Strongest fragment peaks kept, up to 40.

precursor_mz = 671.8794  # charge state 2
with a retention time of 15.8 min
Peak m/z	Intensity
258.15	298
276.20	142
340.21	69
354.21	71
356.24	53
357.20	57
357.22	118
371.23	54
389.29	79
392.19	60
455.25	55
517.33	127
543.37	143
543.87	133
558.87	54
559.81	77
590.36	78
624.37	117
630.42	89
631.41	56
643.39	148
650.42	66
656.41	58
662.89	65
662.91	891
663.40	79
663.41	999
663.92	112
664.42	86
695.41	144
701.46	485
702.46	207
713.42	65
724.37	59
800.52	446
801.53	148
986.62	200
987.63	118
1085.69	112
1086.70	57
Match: EQVK(cm)VALGALEK (medium, 75%)
Measured neutral mass: 1341.744 Da
Marked peaks: b2 (258.15), y2 (276.20), b3-NH3 (340.21), b3 (357.22), y3-H2O (371.23), y3 (389.29), y5 (517.33), b4 or y10++ (543.37), b5-H2O (624.37), y6 (630.42), precursor-H2O++ (662.91), b6-H2O (695.41), y7 (701.46), y7 13C (702.46), b6 (713.42), y8 (800.52), y8 13C (801.53), y9 (986.62), y9 13C (987.63), y10 (1085.69), y10 13C (1086.70)

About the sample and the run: Species: Saccharomyces cerevisiae. Sample conditions: strain: BY4741; material: isolated vacuoles; genotype: vps35 deletion; time: stationary phase. The digestion used trypsin. Low-resolution MS/MS; allow 0.5 m/z on fragment masses.